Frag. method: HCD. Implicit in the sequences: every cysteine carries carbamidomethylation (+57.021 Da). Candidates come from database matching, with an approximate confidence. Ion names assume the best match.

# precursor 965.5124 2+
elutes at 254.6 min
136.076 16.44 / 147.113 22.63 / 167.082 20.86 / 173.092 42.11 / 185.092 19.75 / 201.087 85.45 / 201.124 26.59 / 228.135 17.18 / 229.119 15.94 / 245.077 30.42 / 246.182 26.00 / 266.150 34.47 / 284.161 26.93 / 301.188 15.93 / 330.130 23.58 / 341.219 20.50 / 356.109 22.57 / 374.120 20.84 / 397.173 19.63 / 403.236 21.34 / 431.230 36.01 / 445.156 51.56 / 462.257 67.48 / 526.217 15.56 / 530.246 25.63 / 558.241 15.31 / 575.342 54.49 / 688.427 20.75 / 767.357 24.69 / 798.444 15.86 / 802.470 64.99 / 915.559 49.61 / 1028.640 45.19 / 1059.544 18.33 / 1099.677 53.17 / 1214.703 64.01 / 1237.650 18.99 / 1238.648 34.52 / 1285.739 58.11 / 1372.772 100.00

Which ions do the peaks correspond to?
147.11: y1 +K
246.18: y2 +V
462.26: y4 +SE
575.34: y5 +L
688.43: y6 +I
802.47: y7 +N
915.56: y8 +L
1028.64: y9 +L
1099.68: y10 +A
1214.70: y11 +D
1285.74: y12 +A
1372.77: y13 +S
201.09: b2 +AE
330.13: b3 +E
445.16: b4 +D
558.24: b5 +L
173.09: a2
530.25: a5
201.12: LS internal
228.14: LN internal
229.12: DL internal
245.08: ED internal
341.22: LLN internal
356.11: EED-H2O internal
374.12: EED internal

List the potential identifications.
* AEEDLSADALLNILSEVK: 0.99

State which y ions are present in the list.
y1, y2, y4, y5, y6, y7, y8, y9, y10, y11, y12 and y13.

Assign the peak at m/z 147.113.
The peak at m/z 147.113 comes from y1, that is, the last residue (K), charge 1+.

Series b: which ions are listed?
b2, b3, b4 and b5.

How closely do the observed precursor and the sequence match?
Compared with the calculated m/z (965.5044), the error amounts to +8.3 ppm.